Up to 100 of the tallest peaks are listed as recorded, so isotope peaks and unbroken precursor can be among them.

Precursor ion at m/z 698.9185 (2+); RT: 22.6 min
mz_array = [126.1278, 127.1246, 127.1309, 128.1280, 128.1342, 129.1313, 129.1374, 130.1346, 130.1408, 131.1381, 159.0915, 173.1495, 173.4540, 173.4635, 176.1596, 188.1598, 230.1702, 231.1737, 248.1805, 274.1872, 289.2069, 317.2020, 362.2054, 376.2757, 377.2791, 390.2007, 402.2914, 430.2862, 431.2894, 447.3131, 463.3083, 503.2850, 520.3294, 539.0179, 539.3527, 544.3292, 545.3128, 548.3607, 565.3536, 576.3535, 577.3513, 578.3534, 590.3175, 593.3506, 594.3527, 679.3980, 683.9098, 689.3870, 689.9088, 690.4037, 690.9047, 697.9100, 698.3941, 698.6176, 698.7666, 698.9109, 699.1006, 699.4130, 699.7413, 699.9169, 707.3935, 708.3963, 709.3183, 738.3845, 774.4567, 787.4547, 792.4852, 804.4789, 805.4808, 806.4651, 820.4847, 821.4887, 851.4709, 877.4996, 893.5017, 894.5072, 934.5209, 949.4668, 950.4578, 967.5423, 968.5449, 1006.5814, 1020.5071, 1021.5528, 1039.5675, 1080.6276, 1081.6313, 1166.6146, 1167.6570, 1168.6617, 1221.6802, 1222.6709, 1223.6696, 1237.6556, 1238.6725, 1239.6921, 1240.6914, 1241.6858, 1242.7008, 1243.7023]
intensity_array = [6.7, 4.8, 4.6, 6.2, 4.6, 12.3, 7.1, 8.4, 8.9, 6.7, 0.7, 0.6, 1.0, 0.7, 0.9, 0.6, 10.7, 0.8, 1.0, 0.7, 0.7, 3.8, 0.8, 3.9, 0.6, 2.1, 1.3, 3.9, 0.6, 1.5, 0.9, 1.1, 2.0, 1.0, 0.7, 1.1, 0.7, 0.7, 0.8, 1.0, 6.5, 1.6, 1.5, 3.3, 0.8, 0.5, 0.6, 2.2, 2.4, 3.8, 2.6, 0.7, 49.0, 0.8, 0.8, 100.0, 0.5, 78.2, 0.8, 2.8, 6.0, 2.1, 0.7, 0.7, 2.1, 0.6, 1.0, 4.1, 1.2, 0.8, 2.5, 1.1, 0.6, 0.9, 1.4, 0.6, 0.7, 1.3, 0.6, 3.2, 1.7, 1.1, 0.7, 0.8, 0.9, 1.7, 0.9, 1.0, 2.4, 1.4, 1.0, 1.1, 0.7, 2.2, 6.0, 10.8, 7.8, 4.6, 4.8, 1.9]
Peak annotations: reporter ion (126.1278); reporter ion (127.1246); reporter ion (127.1309); reporter ion (128.1280); reporter ion (128.1342); reporter ion (129.1313); reporter ion (129.1374); reporter ion (130.1346); reporter ion (130.1408); reporter ion (131.1381); tag ion (230.1702); tag ion+i (231.1737); a1 (289.2069); b1 (317.2020); y1 (376.2757); y1+i (377.2791); a2 (402.2914); b2 (430.2862); b2+i (431.2894); y2 (463.3083); y3 (520.3294); a3 (565.3536); y4 (577.3513); b3 (593.3506); b3+i (594.3527); a4 (679.3980); b4-H2O (689.3870); precursor-H2O^2 (689.9088); precursor-NH3^2 (690.4037); precursor-NH3^2+i (690.9047); precursor^2 (698.9109); precursor^2+i (699.4130); precursor^2+2i (699.9169); b4 (707.3935); b4+i (708.3963); y6-NH3 (787.4547); a5 (792.4852); y6 (804.4789); y6+i (805.4808); b5 (820.4847); b5+i (821.4887); b6 (877.4996); b7 (934.5209); y7 (967.5423); y7+i (968.5449); b8 (1021.5528); y8 (1080.6276); y8+i (1081.6313)
Best hit: (tmt)-SLYNLGGSK(tmt) (confidence 90%)
PTMs: a TMT 6/10/11-plex tag on the N-terminus and a TMT 6/10/11-plex tag on K9
Intensity explained: 72%
Bonds covered: 8 of 8
Species: Homo sapiens
Order taken from the database: none
Apparently also in the isolation window: (tmt)-DTVIC(cam)AMK(tmt) [z=2] - b3 (545.3128); y3 (578.3534); y4 (738.3845); y5 (851.4709); b7 (1020.5071)

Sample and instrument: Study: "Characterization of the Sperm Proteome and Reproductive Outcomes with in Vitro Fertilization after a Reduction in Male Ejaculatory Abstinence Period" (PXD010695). Source species: Homo sapiens. Sample conditions: material: sperm from semen; clinical group: normal. The protease here was trypsin. MS/MS on Orbitrap Fusion, fragmentation by HCD.